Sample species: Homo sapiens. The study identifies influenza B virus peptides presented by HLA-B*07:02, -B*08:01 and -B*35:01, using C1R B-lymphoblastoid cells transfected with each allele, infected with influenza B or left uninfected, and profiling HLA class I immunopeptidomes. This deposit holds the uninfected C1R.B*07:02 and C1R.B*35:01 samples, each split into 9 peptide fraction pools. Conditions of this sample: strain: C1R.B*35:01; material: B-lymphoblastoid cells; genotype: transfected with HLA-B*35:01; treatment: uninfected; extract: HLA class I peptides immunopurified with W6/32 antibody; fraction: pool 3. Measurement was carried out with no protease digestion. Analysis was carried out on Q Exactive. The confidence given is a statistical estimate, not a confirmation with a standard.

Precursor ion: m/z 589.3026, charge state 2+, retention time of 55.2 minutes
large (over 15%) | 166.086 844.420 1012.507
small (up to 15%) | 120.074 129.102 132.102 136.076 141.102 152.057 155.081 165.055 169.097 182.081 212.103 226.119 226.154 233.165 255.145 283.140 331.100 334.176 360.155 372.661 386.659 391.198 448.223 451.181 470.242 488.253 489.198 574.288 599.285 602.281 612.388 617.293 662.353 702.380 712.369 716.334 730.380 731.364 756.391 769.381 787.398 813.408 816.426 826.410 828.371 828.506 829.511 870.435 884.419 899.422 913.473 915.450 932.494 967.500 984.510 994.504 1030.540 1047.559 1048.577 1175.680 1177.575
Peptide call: KPFDEIGGPAF
Confidence: high
Formula: C56H80N12O16
Calculated mass: 1176.5815 Da
Precursor mass error: +7.7 ppm
Share of listed intensity explained: 69%
Bonds covered: 7 of 10
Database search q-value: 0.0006
Protein's organism: Homo sapiens
Neutral mass: 1176.591 Da
Order taken from the database: K1-P2, F3-D4, P9-A10
Ion assignments: y1 166.086, y3 334.176, y4 391.198, y5 448.223, b2 226.154, b4 488.253, b5 617.293, b6 730.380, b7 787.398, b8 844.420, b10 1012.507, b4-H2O 470.242, b5-H2O 599.285, b6-H2O 712.369, b7-H2O 769.381, b8-H2O 826.410, b10-H2O 994.504, a6 702.380, a8 816.426, a10 984.510, PA-CO internal 141.102, GP internal 155.081, PA internal 169.097, GGP internal 212.103, GPA internal 226.119, GGPA internal 283.140, PFD internal 360.155, PFDE internal 489.198, PFDEI internal 602.281